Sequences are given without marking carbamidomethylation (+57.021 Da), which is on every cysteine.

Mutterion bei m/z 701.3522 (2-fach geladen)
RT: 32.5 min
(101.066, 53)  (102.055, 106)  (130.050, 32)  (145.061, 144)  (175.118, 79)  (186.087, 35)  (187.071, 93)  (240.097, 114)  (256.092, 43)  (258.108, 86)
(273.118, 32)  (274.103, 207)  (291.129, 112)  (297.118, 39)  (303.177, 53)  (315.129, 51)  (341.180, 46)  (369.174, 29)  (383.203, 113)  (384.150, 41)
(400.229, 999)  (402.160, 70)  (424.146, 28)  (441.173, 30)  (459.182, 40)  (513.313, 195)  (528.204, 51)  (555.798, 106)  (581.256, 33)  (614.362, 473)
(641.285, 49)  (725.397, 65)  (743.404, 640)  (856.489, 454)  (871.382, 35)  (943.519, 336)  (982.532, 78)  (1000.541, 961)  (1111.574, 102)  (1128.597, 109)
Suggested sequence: SGEQGSLETLPGAR, probability 0.99
Modified residues: none; Calculated monoisotopic mass: 1400.6896 Da; Matched intensity: 95%; Cleavages seen: 11 of 13; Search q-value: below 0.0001; Taxon: Sordaria macrospora
Matched peaks: 102.06 immonium E; 145.06 b2+; 175.12 y1+; 186.09 int QG; 187.07 int GE; 240.10 int EQ-H2O; 256.09 b3-H2O+; 258.11 int EQ; 273.12 int QGS; 274.10 b3+; 297.12 int GEQ-H2O; 303.18 y3+; 315.13 int GEQ; 383.20 y4-NH3+; 384.15 b4-H2O+; 400.23 y4+; 402.16 b4+; 441.17 b5-H2O+; 459.18 b5+; 513.31 y5+; 528.20 b6-H2O+; 555.80 y11-H2O++; 614.36 y6+; 641.29 b7-H2O+; 725.40 y7-H2O+; 743.40 y7+; 856.49 y8+; 871.38 b9-H2O+; 943.52 y9+; 982.53 y10-H2O+; 1000.54 y10+; 1111.57 y11-NH3+; 1128.60 y11+

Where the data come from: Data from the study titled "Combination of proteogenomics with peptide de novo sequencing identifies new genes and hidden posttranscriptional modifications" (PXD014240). The biological material was derived from Sordaria macrospora. Experimental condition: strain: R19027 (wild type); genotype: wild type; genome: PRJNA391581; material: mycelium; time: 7 days; medium: BMM liquid medium; method: trypsin digestion, pH 8. The proteins were cleaved with trypsin.